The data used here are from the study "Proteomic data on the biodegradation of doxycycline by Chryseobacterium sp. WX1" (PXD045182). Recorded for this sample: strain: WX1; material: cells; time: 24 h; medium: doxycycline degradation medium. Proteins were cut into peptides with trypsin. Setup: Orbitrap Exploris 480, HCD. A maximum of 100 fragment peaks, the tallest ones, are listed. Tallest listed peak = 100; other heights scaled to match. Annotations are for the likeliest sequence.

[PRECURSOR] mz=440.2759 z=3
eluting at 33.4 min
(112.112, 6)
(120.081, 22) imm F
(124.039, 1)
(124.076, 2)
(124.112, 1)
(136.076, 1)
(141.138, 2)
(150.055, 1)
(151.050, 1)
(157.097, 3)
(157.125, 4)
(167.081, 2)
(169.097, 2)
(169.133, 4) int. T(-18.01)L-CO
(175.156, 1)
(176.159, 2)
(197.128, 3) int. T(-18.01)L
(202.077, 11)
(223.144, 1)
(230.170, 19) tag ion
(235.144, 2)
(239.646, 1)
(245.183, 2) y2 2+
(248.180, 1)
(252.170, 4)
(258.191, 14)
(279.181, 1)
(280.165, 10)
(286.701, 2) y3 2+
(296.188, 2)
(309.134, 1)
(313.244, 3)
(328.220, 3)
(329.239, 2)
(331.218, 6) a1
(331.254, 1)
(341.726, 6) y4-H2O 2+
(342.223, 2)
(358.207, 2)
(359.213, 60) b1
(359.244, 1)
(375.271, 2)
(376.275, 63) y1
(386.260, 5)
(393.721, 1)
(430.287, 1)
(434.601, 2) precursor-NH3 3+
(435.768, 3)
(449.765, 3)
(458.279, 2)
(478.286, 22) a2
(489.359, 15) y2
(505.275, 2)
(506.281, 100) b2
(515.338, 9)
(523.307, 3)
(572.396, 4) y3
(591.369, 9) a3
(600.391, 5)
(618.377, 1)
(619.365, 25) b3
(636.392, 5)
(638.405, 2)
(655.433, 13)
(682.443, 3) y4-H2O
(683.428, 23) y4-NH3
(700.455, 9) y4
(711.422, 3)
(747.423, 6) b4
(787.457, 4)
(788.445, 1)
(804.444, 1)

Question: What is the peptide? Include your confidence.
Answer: (+229.16)-EFIQT(-18.01)LK(+229.16) (0.90)

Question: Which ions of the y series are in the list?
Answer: y1, y2, y3 and y4.